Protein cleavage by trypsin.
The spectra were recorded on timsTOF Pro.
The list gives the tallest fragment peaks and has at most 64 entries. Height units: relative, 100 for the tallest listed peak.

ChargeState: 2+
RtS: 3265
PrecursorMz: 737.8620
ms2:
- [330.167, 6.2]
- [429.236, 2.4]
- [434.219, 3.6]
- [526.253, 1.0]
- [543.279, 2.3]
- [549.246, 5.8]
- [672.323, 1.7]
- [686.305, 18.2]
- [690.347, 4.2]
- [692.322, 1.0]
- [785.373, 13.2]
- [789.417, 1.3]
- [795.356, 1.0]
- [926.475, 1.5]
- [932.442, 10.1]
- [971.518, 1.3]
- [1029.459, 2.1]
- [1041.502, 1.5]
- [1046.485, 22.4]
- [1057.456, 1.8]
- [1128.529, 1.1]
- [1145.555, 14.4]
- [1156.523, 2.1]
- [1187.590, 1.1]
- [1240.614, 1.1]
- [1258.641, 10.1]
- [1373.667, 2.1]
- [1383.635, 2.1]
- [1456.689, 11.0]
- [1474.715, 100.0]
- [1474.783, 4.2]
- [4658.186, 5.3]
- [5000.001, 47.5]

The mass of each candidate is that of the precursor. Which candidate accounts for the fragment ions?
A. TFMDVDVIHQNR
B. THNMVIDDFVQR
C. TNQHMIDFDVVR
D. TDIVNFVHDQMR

D
Matched b and y ions by option: 1 for A, 1 for B, 1 for C and 16 for D.

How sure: 0.99
Fragment annotation: b3+ 330.17, b4+ 429.24, y3+ 434.22, b5-NH3+ 526.25, b5+ 543.28, y4+ 549.25, y5+ 686.31, b6+ 690.35, y6+ 785.37, b7+ 789.42, b8+ 926.48, y7+ 932.44, y8-NH3+ 1029.46, b9+ 1041.50, y8+ 1046.49, y9-NH3+ 1128.53, y9+ 1145.56, y10+ 1258.64, y11+ 1373.67, prec+ 1474.72